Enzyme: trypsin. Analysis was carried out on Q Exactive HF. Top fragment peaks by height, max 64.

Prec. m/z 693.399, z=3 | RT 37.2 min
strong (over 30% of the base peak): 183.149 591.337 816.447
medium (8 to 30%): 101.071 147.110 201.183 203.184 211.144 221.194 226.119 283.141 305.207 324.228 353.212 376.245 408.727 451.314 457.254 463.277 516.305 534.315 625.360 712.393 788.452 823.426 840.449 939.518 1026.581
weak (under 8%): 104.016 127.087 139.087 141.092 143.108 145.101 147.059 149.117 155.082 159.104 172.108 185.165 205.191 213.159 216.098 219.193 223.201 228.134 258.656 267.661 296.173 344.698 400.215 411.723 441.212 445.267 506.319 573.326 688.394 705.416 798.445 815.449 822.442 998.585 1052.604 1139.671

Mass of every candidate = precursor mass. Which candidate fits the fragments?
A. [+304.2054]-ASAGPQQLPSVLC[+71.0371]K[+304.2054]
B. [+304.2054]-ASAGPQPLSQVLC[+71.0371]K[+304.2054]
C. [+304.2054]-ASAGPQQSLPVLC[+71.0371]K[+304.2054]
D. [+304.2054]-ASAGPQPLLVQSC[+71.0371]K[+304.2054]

D = [+304.2054]-ASAGPQPLLVQSC[+71.0371]K[+304.2054]. The counts of b and y ions that match are 8 for A, 10 for B, 8 for C and 14 for D.

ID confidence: highly likely
Ions assigned: 816.45 b6; 591.34 b4; 183.15 int. PL-CO; 211.14 int. PL; 376.25 b1; 712.39 y3; 534.32 b3; 451.31 y1; 226.12 int. PQ; 463.28 b2; 625.36 y2; 788.45 a6; 1026.58 b8; 324.23 int. PLL; 840.45 y4; 823.43 y4-NH3; 939.52 y5; 283.14 int. GPQ; 516.31 b3-H2O; 101.07 Imm-Q; 445.27 b2-H2O; 411.72 y4-H2O++; 185.17 int. LV-CO; 998.59 a8; 506.32 a3; 1139.67 b9; 573.33 b4-H2O; 228.13 int. VQ; 1052.60 y6; 155.08 int. GP; 822.44 y4-H2O; 127.09 int. GP-CO; 213.16 int. LV; 216.10 int. QS; 688.39 b5